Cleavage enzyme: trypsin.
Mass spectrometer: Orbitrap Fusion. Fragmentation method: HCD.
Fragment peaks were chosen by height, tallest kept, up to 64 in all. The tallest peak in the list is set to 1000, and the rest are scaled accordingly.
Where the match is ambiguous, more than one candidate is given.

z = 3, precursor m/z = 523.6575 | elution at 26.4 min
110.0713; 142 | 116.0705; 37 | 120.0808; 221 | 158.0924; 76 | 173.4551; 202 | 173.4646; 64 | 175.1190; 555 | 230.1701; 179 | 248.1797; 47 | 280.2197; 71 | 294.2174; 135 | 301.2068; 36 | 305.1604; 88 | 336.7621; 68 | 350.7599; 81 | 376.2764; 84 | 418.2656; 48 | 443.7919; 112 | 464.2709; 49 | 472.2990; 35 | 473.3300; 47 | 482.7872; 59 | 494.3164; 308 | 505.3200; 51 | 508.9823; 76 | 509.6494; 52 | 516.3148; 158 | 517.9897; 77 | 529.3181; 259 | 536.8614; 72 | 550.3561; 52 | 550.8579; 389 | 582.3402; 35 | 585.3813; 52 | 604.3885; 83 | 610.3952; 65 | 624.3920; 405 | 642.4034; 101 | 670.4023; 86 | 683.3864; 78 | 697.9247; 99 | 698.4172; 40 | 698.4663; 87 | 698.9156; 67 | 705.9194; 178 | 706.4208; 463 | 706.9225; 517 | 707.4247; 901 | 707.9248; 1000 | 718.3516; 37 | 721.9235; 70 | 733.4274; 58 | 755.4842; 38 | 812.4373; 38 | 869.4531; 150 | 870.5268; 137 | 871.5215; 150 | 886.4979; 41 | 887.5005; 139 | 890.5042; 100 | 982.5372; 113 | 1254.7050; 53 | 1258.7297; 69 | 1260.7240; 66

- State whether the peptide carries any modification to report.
  Yes, it is modified: a TMT 6/10/11-plex tag on the N-terminus and a TMT 6/10/11-plex tag on K1.

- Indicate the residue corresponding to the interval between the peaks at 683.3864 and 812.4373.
  For a gap of 129.0509, the match is glutamate (E), with residue mass 129.0426.

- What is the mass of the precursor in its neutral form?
  Multiplying (m/z − 1.00728) by 3 gives a neutral mass of 1567.951 Da.

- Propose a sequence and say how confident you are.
  #1 [+229.1629]-K[+229.1629]IGETIFFR (99%)

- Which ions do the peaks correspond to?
  * 120.0808 = imm. F
* 158.0924 = y1-NH3
* 175.1190 = y1
* 230.1701 = intact tag
* 294.2174 = b1^2+
* 305.1604 = y2-NH3
* 350.7599 = b2^2+
* 443.7919 = b4^2+
* 494.3164 = b5^2+
* 550.8579 = b6^2+
* 582.3402 = y4
* 624.3920 = b7^2+
* 683.3864 = y5
* 697.9247 = b8^2+
* 812.4373 = y6
* 869.4531 = y7
* 982.5372 = y8

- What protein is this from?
  NADH-cytochrome b5 reductase 2 (CYB5R2, Q6BCY4), residues 110 to 118.

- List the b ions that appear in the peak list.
  b1, b2, b4, b5, b6, b7 and b8.